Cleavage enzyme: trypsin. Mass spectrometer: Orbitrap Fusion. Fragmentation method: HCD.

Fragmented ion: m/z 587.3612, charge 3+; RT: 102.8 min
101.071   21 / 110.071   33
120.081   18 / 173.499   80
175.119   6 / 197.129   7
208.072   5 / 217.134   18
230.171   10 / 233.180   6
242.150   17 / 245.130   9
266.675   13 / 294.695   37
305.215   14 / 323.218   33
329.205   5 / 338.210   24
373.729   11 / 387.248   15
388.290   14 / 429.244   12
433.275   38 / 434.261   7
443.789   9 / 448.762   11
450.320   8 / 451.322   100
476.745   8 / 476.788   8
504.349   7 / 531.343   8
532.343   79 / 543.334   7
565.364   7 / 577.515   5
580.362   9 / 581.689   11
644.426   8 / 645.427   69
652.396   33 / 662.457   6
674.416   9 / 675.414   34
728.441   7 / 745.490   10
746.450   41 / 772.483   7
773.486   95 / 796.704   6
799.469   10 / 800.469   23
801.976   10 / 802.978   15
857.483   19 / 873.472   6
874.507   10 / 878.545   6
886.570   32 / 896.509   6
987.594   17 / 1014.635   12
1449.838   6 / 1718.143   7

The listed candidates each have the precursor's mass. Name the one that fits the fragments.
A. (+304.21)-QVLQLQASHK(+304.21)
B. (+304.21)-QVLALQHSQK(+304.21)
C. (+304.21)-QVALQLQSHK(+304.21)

Best fit: A
b and y ion matches: 14 for A, 4 for B and 6 for C.

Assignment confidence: very high, 99%
Peak labels: 451.322 -> y1, 294.695 -> y2^2, 675.414 -> y3, 338.210 -> y3^2, 746.450 -> y4, 373.729 -> y4^2, 874.507 -> y5, 987.594 -> y6, 433.275 -> b1, 532.343 -> b2, 645.427 -> b3, 773.486 -> b4, 886.570 -> b5, 1014.635 -> b6, 329.205 -> y3-H2O^2, 728.441 -> y4-H2O, 857.483 -> y5-NH3, 429.244 -> y5-NH3^2, 504.349 -> a2, 745.490 -> a4, 581.689 -> p-NH3^3, 242.150 -> internal-LQ, 101.071 -> immonium Q, 110.071 -> immonium H, 305.215 -> cleaved tag